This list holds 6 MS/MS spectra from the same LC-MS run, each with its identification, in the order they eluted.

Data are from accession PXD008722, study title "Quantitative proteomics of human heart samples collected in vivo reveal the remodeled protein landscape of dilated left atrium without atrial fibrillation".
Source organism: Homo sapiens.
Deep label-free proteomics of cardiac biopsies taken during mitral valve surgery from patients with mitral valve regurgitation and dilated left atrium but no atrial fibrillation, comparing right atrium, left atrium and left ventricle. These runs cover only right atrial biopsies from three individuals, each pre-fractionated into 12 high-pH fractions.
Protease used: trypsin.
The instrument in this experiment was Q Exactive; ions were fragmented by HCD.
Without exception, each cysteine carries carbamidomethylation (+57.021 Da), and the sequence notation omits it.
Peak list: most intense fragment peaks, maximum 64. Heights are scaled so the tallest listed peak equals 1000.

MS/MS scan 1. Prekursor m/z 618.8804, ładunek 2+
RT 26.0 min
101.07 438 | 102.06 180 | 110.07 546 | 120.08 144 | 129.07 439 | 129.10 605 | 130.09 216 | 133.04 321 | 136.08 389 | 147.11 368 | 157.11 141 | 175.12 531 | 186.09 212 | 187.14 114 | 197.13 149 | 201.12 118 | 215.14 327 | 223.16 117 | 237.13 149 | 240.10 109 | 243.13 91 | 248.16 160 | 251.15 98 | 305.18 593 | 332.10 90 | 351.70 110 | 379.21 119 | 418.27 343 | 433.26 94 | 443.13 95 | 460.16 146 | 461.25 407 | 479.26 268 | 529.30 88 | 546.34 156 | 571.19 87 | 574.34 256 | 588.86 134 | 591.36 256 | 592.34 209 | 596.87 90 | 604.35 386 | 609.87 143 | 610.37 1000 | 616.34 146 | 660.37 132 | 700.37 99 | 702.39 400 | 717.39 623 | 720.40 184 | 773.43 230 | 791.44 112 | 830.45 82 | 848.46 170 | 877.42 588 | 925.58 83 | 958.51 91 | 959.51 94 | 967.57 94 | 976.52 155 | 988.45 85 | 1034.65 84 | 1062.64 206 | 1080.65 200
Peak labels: 175.12 -> y1 +R; 967.57 -> y9; 1080.65 -> y10 +I; 925.58 -> b9; 1062.64 -> b10 +H; 157.11 -> y1-H2O; 1034.65 -> a10; 609.87 -> precursor-H2O²⁺; 610.37 -> precursor-NH3²⁺; 110.07 -> immonium H
Candidate peptides:
* RILISLATGHR (90%)
Mass error: +0.0 ppm
Bonds covered: 4 of 10
Neutral mass: 1235.746 Da
Apparently also in the isolation window: EIVHIQAGQCGNQIGTK, charge 3, m/z 618.32; its peaks: 147.11 -> y1; 243.13 -> b2; 248.16 -> y2; 305.18 -> y3; 418.27 -> y4; 479.26 -> b4; 592.34 -> b5; 660.37 -> y6; 717.39 -> y7; 720.40 -> b6; 791.44 -> b7; 848.46 -> b8; 877.42 -> y8; 976.52 -> b9

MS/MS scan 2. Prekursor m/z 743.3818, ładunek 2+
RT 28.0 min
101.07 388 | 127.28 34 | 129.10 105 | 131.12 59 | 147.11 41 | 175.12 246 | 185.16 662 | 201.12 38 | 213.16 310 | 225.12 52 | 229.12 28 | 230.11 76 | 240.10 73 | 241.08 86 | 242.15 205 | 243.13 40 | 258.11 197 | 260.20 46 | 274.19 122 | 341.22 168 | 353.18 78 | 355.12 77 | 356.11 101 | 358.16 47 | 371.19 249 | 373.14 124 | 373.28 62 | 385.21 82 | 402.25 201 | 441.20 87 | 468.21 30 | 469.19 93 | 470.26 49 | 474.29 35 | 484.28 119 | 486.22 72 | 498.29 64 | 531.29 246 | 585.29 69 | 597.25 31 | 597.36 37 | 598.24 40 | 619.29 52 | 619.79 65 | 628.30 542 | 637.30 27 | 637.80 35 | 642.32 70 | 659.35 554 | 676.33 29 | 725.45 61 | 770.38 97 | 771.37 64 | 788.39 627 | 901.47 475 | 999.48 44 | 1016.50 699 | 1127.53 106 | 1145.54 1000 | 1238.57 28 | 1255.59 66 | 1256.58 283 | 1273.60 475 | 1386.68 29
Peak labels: 175.12 -> y1 +R; 274.19 -> y2 +V; 402.25 -> y3 +Q; 531.29 -> y4 +E; 659.35 -> y5 +Q; 788.39 -> y6 +E; 901.47 -> y7 +L; 1016.50 -> y8 +D; 1145.54 -> y9 +E; 1273.60 -> y10 +Q; 637.30 -> y10²⁺; 1386.68 -> y11 +L; 213.16 -> b2 +VL; 341.22 -> b3 +Q; 470.26 -> b4 +E; 585.29 -> b5 +D; 642.32 -> y5-NH3; 770.38 -> y6-H2O; 771.37 -> y6-NH3; 999.48 -> y8-NH3; 1127.53 -> y9-H2O; 1255.59 -> y10-H2O; 1256.58 -> y10-NH3; 628.30 -> y10-H2O²⁺; 185.16 -> a2; 201.12 -> internal DL-CO; 225.12 -> internal LE-H2O; 229.12 -> internal DL; 230.11 -> internal QE-CO; 240.10 -> internal QE-H2O; 242.15 -> internal LQ; 243.13 -> internal LE; 258.11 -> internal QE; 353.18 -> internal LQE-H2O; 355.12 -> internal QED-H2O; 358.16 -> internal EDL; 371.19 -> internal LQE; 373.14 -> internal QED; 486.22 -> internal LQED; 101.07 -> immonium Q; 637.80 -> y10²⁺ iso1
Candidate peptides:
* VLQEDLEQEQVR (99%)
Mass error: +1.3 ppm
Bonds covered: 11 of 11
Neutral mass: 1484.749 Da

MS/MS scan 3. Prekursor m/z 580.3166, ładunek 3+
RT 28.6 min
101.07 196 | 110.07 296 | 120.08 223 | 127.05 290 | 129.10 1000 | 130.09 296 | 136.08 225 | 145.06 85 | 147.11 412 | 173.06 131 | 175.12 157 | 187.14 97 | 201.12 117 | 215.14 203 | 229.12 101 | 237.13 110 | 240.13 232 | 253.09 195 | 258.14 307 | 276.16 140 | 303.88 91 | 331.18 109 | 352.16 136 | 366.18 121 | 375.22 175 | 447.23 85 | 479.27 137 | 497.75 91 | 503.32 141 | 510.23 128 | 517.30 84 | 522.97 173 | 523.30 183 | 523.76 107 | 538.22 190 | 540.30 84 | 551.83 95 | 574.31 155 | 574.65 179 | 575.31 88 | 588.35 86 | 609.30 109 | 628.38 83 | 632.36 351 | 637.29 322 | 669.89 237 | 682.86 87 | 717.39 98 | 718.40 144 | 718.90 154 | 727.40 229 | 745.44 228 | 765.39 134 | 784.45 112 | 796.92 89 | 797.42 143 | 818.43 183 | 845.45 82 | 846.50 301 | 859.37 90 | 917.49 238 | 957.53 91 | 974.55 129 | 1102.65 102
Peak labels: 147.11 -> y1 +K; 276.16 -> y2 +E; 375.22 -> y3 +V; 503.32 -> y4 +K; 632.36 -> y5 +E; 745.44 -> y6 +L; 846.50 -> y7 +T; 974.55 -> y8 +Q; 1102.65 -> y9 +K; 551.83 -> y9²⁺; 669.89 -> y11²⁺ +HV; 727.40 -> y12²⁺ +D; 522.97 -> y13³⁺ +I; 173.06 -> b2 +GD; 538.22 -> b5 +IDH; 637.29 -> b6 +V; 765.39 -> b7 +K; 447.23 -> b8²⁺ +Q; 497.75 -> b9²⁺ +T; 682.86 -> b12²⁺ +LEK; 796.92 -> b14²⁺ +VE; 129.10 -> y1-H2O; 130.09 -> y1-NH3; 957.53 -> y8-NH3; 479.27 -> y8-NH3²⁺; 718.40 -> y12-H2O²⁺; 145.06 -> a2; 258.14 -> a3; 510.23 -> a5; 609.30 -> a6; 574.31 -> precursor-H2O³⁺; 574.65 -> precursor-NH3³⁺; 187.14 -> internal TL-CO; 201.12 -> internal DI-CO; 215.14 -> internal TL; 229.12 -> internal DI; 237.13 -> internal HV; 253.09 -> internal DH; 352.16 -> internal DHV; 366.18 -> internal IDH; 101.07 -> immonium Q; 110.07 -> immonium H; 523.30 -> y13³⁺ iso1; 718.90 -> y12-H2O²⁺ iso1; 797.42 -> b14²⁺ iso1
Candidate peptides:
* GDIDHVKQTLEKVEK (99%)
Mass error: +1.1 ppm
Bonds covered: 13 of 14
Neutral mass: 1737.928 Da

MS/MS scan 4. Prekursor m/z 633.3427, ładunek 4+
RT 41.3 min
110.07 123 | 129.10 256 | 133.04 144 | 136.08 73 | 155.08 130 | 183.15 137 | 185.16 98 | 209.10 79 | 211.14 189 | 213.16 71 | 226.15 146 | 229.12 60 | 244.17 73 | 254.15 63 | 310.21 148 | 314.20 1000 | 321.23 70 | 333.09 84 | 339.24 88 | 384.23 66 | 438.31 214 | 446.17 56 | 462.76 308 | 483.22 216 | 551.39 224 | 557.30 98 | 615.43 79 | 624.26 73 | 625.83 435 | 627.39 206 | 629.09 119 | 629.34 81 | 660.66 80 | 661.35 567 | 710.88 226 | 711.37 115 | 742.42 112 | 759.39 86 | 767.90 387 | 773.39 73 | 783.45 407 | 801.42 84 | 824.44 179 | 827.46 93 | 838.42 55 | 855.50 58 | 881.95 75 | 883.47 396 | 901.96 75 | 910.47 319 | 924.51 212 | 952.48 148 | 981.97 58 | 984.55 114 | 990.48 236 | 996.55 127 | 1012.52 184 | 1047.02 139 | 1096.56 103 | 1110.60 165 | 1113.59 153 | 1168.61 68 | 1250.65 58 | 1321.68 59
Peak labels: 244.17 -> y2 +PK; 627.39 -> y5 +LRN; 314.20 -> y5²⁺; 742.42 -> y6 +D; 855.50 -> y7 +I; 984.55 -> y8 +E; 1113.59 -> y9 +E; 557.30 -> y9²⁺; 1250.65 -> y10 +H; 625.83 -> y10²⁺; 1321.68 -> y11 +A; 661.35 -> y11²⁺; 710.88 -> y12²⁺ +V; 767.90 -> y13²⁺ +N; 824.44 -> y14²⁺ +L; 881.95 -> y15²⁺ +D; 910.47 -> y16²⁺ +G; 990.48 -> y17²⁺ +C; 660.66 -> y17³⁺; 1047.02 -> y18²⁺ +L; 1096.56 -> y19²⁺ +V; 801.42 -> y21³⁺ +PL; 226.15 -> b2 +KP; 339.24 -> b3 +L; 438.31 -> b4 +V; 551.39 -> b5 +L; 883.47 -> b8 +CGD; 996.55 -> b9 +L; 1110.60 -> b10 +N; 838.42 -> b15²⁺; 952.48 -> b17²⁺ +ID; 129.10 -> y1-H2O; 759.39 -> y13-NH3²⁺; 901.96 -> y16-NH3²⁺; 981.97 -> y17-NH3²⁺; 321.23 -> b3-H2O; 211.14 -> b4-NH3²⁺; 629.09 -> precursor-NH3⁴⁺; 185.16 -> internal LV-CO; 209.10 -> internal AH; 213.16 -> internal LV; 229.12 -> internal DL; 310.21 -> internal PLV; 333.09 -> internal CGD; 384.23 -> internal LRN; 446.17 -> internal LCGD; 110.07 -> immonium H; 133.04 -> immonium C(cam); 629.34 -> precursor-NH3⁴⁺ iso1
Candidate peptides:
* KPLVLCGDLNVAHEEIDLRNPK (99%)
Mass error: +1.7 ppm
Bonds covered: 18 of 21
Neutral mass: 2529.342 Da

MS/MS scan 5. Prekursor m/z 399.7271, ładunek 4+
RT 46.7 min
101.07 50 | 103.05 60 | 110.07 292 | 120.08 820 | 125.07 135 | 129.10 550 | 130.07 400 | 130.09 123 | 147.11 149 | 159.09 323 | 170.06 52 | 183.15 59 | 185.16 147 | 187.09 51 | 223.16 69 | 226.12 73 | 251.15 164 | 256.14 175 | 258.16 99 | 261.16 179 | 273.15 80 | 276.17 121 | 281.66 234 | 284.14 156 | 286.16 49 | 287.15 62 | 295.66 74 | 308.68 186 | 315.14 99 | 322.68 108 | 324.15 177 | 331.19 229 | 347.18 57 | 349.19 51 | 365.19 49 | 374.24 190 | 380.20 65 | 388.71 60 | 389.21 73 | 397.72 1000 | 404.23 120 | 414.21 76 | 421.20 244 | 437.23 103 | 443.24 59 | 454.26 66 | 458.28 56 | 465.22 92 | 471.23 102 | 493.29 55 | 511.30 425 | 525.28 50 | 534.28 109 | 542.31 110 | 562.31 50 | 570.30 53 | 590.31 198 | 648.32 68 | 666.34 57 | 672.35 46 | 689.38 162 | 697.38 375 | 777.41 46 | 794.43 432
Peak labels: 147.11 -> y1 +K; 261.16 -> y2 +N; 374.24 -> y3 +L; 511.30 -> y4 +H; 697.38 -> y5 +W; 349.19 -> y5²⁺; 794.43 -> y6 +P; 397.72 -> y6²⁺; 454.26 -> y7²⁺ +I; 276.17 -> b2 +FK; 404.23 -> b3 +Q; 590.31 -> b4 +W; 295.66 -> b4²⁺; 689.38 -> b5 +V; 129.10 -> y1-H2O; 130.09 -> y1-NH3; 493.29 -> y4-H2O; 777.41 -> y6-NH3; 389.21 -> y6-NH3²⁺; 258.16 -> b2-H2O; 672.35 -> b5-NH3; 562.31 -> a4; 223.16 -> internal HL-CO; 251.15 -> internal HL; 256.14 -> internal PW-CO; 284.14 -> internal PW; 286.16 -> internal WV; 287.15 -> internal QW-CO; 315.14 -> internal QW; 324.15 -> internal WH; 365.19 -> internal HLN; 414.21 -> internal QWV; 421.20 -> internal PWH; 437.23 -> internal WHL; 443.24 -> internal KQW; 534.28 -> internal IPWH; 542.31 -> internal KQWV; 648.32 -> internal PWHLN; 101.07 -> immonium Q; 110.07 -> immonium H; 120.08 -> immonium F; 159.09 -> immonium W
Candidate peptides:
* FKQWVIPWHLNK (99%)
Mass error: +1.3 ppm
Bonds covered: 10 of 11
Neutral mass: 1594.879 Da

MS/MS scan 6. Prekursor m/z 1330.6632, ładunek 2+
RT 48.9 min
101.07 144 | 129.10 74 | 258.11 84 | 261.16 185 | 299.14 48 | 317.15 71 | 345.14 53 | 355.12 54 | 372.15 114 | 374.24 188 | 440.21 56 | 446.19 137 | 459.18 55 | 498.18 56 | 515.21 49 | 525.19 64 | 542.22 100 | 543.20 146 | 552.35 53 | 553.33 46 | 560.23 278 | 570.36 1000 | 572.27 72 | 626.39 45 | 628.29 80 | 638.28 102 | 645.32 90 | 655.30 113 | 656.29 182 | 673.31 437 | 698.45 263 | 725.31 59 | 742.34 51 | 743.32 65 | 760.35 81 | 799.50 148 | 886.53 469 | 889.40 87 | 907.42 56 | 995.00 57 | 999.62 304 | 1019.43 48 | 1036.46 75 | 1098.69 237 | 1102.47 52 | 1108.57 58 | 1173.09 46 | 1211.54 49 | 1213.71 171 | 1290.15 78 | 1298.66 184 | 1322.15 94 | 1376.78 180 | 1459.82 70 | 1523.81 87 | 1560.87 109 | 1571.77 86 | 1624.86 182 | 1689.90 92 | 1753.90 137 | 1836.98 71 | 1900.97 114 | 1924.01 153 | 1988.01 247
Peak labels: 261.16 -> y2 +NK; 374.24 -> y3 +L; 570.36 -> y5 +PV; 698.45 -> y6 +K; 799.50 -> y7 +T; 886.53 -> y8 +S; 999.62 -> y9 +L; 1098.69 -> y10 +V; 1213.71 -> y11 +D; 1376.78 -> y12 +Y; 1523.81 -> y13 +M(+15.99); 1624.86 -> y14 +T; 1753.90 -> y15 +E; 1900.97 -> y16 +F; 1988.01 -> y17 +S; 317.15 -> b3 +TSQ; 446.19 -> b4 +E; 560.23 -> b5 +N; 673.31 -> b6 +I; 760.35 -> b7 +S; 907.42 -> b8 +F; 1036.46 -> b9 +E; 129.10 -> y1-H2O; 553.33 -> y5-NH3; 1459.82 -> y13-CH4SO; 1560.87 -> y14-CH4SO; 1689.90 -> y15-CH4SO; 1836.98 -> y16-CH4SO; 1924.01 -> y17-CH4SO; 299.14 -> b3-H2O; 542.22 -> b5-H2O; 543.20 -> b5-NH3; 655.30 -> b6-H2O; 656.29 -> b6-NH3; 742.34 -> b7-H2O; 743.32 -> b7-NH3; 889.40 -> b8-H2O; 1019.43 -> b9-NH3; 645.32 -> a6; 1298.66 -> precursor-CH4SO²⁺; 1322.15 -> precursor-NH3²⁺; 258.11 -> internal QE; 345.14 -> internal SQE; 372.15 -> internal QEN; 459.18 -> internal SQEN; 101.07 -> immonium Q
Candidate peptides:
* TSQENISFETM(+15.99)YDVLSTKPVLNK (99%)
Mass error: +2.5 ppm
Bonds covered: 18 of 22
Neutral mass: 2659.312 Da